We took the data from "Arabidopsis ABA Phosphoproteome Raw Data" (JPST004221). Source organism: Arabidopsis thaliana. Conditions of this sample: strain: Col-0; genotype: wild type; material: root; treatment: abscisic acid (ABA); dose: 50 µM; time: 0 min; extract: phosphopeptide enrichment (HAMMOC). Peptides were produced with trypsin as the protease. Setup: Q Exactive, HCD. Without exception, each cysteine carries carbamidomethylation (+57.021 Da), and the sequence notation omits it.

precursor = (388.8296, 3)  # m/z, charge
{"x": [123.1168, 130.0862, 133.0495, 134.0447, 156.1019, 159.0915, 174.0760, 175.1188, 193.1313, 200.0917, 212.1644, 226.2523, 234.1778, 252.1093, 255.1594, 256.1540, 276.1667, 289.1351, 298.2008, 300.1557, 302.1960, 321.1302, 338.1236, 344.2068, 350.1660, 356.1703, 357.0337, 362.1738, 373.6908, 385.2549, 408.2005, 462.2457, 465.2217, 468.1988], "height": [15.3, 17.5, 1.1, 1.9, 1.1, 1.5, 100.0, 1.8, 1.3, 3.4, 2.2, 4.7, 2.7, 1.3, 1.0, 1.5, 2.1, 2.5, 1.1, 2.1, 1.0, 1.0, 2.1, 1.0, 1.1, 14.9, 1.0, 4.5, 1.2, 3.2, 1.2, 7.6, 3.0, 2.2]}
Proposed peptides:
- HNS[+79.9663]FHWTR 0.99
Modifications: phosphorylation on S3 | Formula: C49H66N17O15P | Monoisotopic mass: 1163.4662 Da | Mass error: +0.7 ppm | Explained intensity: 19% | Backbone bonds with an ion: 6 of 7 | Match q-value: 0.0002
Interpreted peaks: 159.0915 (imm W) | 175.1188 (y(1)) | 252.1093 (b(2)) | 276.1667 (y(2)) | 300.1557 (y(4)++) | 321.1302 (b(3)-H3PO4) | 356.1703 (precursor-H3PO4+++) | 373.6908 (y(5)++) | 408.2005 (y(6)-H3PO4++) | 462.2457 (y(3)) | 465.2217 (y(7)-H3PO4++) | 468.1988 (b(4)-H3PO4)